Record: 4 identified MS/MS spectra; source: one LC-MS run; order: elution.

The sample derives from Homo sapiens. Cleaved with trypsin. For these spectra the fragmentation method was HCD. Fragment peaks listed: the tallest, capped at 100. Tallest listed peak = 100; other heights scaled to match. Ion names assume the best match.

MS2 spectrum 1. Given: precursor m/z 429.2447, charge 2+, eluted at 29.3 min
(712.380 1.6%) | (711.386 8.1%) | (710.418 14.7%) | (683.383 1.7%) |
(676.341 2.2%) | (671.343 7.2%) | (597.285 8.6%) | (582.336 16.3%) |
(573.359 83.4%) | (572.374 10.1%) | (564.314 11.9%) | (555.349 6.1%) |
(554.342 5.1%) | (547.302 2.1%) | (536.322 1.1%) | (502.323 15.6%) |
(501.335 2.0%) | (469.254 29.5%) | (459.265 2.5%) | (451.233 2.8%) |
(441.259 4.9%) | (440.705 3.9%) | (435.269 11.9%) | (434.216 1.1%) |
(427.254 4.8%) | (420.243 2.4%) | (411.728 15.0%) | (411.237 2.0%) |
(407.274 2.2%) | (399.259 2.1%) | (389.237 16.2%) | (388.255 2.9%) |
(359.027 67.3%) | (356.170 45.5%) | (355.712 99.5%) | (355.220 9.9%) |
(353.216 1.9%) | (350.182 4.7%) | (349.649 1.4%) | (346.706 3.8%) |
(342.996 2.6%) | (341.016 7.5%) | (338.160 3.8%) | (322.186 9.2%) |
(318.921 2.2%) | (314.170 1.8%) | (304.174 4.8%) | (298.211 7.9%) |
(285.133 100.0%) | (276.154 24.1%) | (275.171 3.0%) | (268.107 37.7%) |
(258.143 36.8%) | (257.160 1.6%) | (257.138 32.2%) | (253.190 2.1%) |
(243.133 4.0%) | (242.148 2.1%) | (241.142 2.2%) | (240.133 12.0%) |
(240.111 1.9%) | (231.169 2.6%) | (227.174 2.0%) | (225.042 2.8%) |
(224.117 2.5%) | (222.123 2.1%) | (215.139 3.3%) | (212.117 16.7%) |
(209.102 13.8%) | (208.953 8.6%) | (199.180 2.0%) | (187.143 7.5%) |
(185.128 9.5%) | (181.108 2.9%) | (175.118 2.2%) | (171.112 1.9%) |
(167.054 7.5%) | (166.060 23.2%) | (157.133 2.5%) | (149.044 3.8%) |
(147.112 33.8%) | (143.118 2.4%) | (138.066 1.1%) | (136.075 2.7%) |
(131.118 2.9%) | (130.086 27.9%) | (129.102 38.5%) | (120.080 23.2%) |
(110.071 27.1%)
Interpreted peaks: 147.112: y1+, 276.154: y2+, 389.237: y3+, 502.323: y4+, 573.359: y5+, 710.418: y6+, 355.712: y6++, 285.133: b2+, 356.170: b3+, 469.254: b4+, 582.336: b5+, 711.386: b6+, 129.102: y1-H2O+, 130.086: y1-NH3+, 258.143: y2-H2O+, 338.160: b3-H2O+, 257.138: a2+, 441.259: a4+, 554.342: a5+, 683.383: a6+, 420.243: parent-H2O++, 157.133: int AL-CO, 181.108: int HA-CO, 185.128: int AL, 199.180: int LI-CO, 209.102: int HA, 215.139: int IQ(+0.98)-CO, 227.174: int LI, 243.133: int IQ(+0.98), 298.211: int ALI, 322.186: int HAL, 427.254: int ALIQ(+0.98), 435.269: int HALI, 110.071: immonium H, 120.080: immonium F
Match: FHALIQ(+0.98)K (0.99)
Formula: C41H64N10O10; Precursor mass error: -6.8 ppm; Share of listed intensity explained: 69%; Species: Homo sapiens

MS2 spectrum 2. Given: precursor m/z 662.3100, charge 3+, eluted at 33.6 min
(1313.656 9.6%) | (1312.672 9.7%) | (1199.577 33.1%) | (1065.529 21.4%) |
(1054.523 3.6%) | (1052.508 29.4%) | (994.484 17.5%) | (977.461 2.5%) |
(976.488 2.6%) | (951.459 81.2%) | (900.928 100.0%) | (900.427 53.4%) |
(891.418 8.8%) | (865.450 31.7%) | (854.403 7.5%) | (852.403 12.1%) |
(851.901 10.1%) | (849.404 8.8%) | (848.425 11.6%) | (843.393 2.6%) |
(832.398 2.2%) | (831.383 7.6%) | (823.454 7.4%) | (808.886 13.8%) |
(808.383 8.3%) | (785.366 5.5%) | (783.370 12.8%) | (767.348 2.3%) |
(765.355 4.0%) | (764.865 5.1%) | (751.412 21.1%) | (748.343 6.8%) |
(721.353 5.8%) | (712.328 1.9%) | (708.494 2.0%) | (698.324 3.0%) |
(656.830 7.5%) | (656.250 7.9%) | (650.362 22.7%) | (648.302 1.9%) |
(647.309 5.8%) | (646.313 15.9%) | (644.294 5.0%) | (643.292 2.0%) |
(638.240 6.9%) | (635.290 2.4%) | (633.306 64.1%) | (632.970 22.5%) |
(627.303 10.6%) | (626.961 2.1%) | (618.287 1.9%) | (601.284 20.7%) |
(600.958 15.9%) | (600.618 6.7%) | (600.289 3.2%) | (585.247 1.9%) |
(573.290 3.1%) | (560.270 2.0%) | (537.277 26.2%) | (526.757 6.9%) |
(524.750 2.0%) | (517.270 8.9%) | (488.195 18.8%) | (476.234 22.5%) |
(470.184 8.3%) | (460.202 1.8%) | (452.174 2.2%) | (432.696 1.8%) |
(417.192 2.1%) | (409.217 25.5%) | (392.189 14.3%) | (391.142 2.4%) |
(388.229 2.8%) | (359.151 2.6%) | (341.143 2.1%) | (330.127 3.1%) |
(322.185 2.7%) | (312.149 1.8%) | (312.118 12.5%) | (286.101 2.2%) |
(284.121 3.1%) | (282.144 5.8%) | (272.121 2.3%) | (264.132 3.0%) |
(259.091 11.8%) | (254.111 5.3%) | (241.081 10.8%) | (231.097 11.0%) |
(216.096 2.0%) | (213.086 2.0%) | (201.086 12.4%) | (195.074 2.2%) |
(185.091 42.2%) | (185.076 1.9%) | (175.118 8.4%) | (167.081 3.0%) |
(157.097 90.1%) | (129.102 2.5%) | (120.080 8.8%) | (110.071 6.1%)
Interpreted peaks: 175.118: y1+, 388.229: y3+, 517.270: y4+, 646.313: y5+, 783.370: y6+, 392.189: y6++, 854.403: y7+, 951.459: y8+, 476.234: y8++, 1052.508: y9+, 526.757: y9++, 1199.577: y10+, 600.289: y10++, 656.830: y11++, 721.353: y12++, 764.865: y13++, 808.383: y14++, 851.901: y15++, 900.427: y16++, 600.618: y16+++, 632.970: y17+++, 185.091: b2+, 282.144: b3+, 785.366: b8+, 765.355: y6-H2O+, 843.393: y15-NH3++, 891.418: y16-H2O++, 167.081: b2-H2O+, 264.132: b3-H2O+, 767.348: b8-H2O+, 157.097: a2+, 231.097: int EE-CO, 241.081: int EE-H2O, 254.111: int PSS-H2O, 259.091: int EE, 272.121: int PSS, 359.151: int PSSS, 391.142: int SSSE, 488.195: int PSSSE, 585.247: int PPSSSE, 601.284: int PSSSEI, 110.071: immonium H, 120.080: immonium F, 633.306: y17+++ iso1, 808.886: y14++ iso1, 852.403: y15++ iso1, 900.928: y16++ iso1
Match: SPPSSSEIFTPAHEENVR as its M+1 isotope (0.90)
Formula: C85H130N24O31; Share of listed intensity explained: 68%; Species: Homo sapiens

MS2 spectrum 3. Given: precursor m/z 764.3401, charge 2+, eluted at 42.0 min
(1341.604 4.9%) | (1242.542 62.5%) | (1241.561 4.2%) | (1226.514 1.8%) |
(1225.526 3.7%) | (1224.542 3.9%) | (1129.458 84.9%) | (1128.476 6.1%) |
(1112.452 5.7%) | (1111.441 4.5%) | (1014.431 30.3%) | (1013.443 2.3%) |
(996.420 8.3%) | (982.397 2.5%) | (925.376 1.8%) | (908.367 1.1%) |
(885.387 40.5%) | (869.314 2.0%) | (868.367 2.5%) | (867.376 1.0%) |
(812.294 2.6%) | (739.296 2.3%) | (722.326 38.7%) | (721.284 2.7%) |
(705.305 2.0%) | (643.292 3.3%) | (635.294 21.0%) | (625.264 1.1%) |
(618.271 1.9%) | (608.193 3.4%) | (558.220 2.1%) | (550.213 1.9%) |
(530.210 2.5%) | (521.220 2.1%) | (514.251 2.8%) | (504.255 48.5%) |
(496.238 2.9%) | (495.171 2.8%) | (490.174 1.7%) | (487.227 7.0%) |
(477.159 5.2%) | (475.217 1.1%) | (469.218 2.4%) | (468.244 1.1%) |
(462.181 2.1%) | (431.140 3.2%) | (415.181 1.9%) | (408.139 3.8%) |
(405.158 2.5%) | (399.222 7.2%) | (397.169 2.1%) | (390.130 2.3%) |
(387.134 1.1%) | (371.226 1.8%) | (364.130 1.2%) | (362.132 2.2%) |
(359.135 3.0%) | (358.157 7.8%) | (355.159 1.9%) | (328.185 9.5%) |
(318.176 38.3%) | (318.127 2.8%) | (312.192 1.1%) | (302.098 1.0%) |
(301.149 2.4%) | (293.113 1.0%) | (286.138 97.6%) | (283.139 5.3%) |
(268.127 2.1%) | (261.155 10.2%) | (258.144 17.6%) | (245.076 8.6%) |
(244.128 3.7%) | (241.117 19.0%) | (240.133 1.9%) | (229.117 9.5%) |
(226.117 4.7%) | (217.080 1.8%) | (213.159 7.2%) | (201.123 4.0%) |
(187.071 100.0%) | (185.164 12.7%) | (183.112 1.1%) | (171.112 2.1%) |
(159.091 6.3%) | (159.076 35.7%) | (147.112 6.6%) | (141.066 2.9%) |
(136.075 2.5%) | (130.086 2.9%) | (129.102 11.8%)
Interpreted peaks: 147.112: y1+, 261.155: y2+, 318.176: y3+, 504.255: y4+, 635.294: y5+, 722.326: y6+, 885.387: y7+, 1014.431: y8+, 1129.458: y9+, 1242.542: y10+, 1341.604: y11+, 187.071: b2+, 286.138: b3+, 399.222: b4+, 514.251: b5+, 643.292: b6+, 129.102: y1-H2O+, 130.086: y1-NH3+, 244.128: y2-NH3+, 301.149: y3-NH3+, 487.227: y4-NH3+, 618.271: y5-NH3+, 705.305: y6-NH3+, 867.376: y7-H2O+, 868.367: y7-NH3+, 996.420: y8-H2O+, 1111.441: y9-H2O+, 268.127: b3-H2O+, 496.238: b5-H2O+, 159.076: a2+, 258.144: a3+, 371.226: a4+, 171.112: int AV, 185.164: int VL-CO, 201.123: int LD-CO, 213.159: int VL, 217.080: int DQ(+0.98)-CO, 229.117: int LD, 245.076: int DQ(+0.98), 293.113: int Q(+0.98)Y, 318.127: int MW, 328.185: int VLD, 358.157: int LDQ(+0.98), 405.158: int SMW, 408.139: int DQ(+0.98)Y, 462.181: int SMWG, 495.171: int DQ(+0.98)YS, 521.220: int LDQ(+0.98)Y, 136.075: immonium Y, 159.091: immonium W, 1112.452: y9-H2O+ iso1
Match: DAVLDQ(+0.98)YSMWGNK (0.99)
Formula: C67H98N16O23S; Precursor mass error: -3.6 ppm; Share of listed intensity explained: 87%; Species: Homo sapiens

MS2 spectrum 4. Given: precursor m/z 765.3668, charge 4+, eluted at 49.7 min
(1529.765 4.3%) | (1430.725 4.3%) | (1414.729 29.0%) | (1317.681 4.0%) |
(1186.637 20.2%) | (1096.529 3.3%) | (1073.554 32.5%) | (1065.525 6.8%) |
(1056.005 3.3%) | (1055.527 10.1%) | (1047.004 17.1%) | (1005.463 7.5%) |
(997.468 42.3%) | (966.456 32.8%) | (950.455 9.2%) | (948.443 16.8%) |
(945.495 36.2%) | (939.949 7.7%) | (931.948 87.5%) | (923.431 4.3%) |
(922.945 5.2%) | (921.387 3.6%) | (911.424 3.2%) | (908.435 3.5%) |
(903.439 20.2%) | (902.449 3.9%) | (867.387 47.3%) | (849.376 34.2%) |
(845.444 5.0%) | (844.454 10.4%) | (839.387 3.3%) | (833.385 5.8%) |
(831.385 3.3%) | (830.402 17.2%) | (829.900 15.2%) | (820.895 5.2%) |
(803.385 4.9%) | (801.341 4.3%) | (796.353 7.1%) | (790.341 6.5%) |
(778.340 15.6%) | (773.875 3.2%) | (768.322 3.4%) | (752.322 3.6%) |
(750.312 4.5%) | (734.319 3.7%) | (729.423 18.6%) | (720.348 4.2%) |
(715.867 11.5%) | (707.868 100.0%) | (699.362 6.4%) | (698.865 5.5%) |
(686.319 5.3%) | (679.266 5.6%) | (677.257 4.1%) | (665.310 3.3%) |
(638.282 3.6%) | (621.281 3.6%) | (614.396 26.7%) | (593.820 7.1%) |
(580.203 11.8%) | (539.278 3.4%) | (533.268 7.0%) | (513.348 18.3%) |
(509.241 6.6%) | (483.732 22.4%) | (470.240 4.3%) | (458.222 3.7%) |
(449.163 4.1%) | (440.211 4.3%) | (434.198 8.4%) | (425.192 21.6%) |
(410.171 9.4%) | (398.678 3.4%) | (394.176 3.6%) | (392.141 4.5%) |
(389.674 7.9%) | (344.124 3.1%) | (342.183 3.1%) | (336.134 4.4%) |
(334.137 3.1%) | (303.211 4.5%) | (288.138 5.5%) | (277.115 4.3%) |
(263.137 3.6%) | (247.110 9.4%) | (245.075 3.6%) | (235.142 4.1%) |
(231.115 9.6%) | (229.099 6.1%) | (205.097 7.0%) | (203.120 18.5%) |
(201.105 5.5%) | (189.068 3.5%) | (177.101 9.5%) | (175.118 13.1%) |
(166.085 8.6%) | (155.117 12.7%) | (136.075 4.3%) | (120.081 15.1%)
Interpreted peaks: 175.118: y1+, 303.211: y2+, 513.348: y4+, 614.396: y5+, 729.423: y6+, 844.454: y7+, 945.495: y8+, 1073.554: y9+, 1186.637: y10+, 593.820: y10++, 1317.681: y11+, 1414.729: y12+, 707.868: y12++, 1529.765: y13+, 829.900: y14++, 903.439: y15++, 931.948: y16++, 997.468: y17++, 665.310: y17+++, 1047.004: y18++, 1096.529: y19++, 247.110: b2+, 410.171: b3+, 509.241: b4+, 638.282: b5+, 796.353: b7+, 867.387: b8+, 966.456: b9+, 1065.525: b10+, 698.865: y12-H2O++, 699.362: y12-NH3++, 820.895: y14-H2O++, 922.945: y16-H2O++, 923.431: y16-NH3++, 229.099: b2-H2O+, 778.340: b7-H2O+, 803.385: b8-CH4SO+, 849.376: b8-H2O+, 948.443: b9-H2O+, 839.387: a8+, 177.101: int GF-CO, 189.068: int MG, 203.120: int VM-CO, 205.097: int GF, 231.115: int VM, 235.142: int YV-CO, 245.075: int ED, 263.137: int YV, 277.115: int FE, 288.138: int VMG, 334.137: int GFE, 336.134: int MGF, 342.183: int PML, 344.124: int DPM, 392.141: int FED, 449.163: int GFED, 458.222: int LQTD, 470.240: int PMLQ, 686.319: int PMLQTD, 120.081: immonium F, 136.075: immonium Y, 830.402: y14++ iso1
Match: VM(+15.99)YVEGTAVVMGFEDPMLQTDDTPIKR (0.98)
Formula: C133H212N32O44S3; Precursor mass error: -3.8 ppm; Share of listed intensity explained: 78%; Species: Homo sapiens